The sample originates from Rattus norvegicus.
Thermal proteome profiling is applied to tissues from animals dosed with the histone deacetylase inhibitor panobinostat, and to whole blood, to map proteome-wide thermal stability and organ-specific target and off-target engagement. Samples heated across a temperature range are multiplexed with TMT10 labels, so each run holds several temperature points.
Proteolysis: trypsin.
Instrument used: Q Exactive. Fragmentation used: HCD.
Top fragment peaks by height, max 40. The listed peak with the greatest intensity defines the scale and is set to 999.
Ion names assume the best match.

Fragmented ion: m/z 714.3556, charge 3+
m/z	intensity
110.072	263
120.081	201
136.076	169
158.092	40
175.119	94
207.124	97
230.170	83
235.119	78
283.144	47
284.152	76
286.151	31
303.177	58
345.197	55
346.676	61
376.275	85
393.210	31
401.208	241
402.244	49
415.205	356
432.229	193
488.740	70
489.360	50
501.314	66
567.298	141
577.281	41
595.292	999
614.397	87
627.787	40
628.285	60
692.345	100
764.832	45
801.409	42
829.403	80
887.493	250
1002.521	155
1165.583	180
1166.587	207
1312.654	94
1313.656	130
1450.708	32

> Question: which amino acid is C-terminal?
R, arginine.

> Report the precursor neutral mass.
(m/z − 1.00728) × 3 = 2140.045 Da.

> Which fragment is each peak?
H immonium: 110.07
F immonium: 120.08
Y immonium: 136.08
y1-NH3: 158.09
y1: 175.12
int(PH-CO): 207.12
cleaved tag: 230.17
int(PH): 235.12
y3-NH3: 286.15
y3: 303.18
b1: 345.20
y4: 402.24
b5++: 415.21
b2: 432.23
b6++: 488.74
y5: 501.31
a3: 567.30
b3-H2O: 577.28
b3: 595.29
y6: 614.40
b8++: 627.79
b8++ 13C: 628.29
b4: 692.35
a5: 801.41
b5: 829.40
y9: 887.49
y10: 1002.52
y11: 1165.58
y11 13C: 1166.59
y12: 1312.65
y12 13C: 1313.66

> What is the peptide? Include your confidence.
  (+229.16)-N(+0.98)SYPHFYDGSEIVVAGR (confident)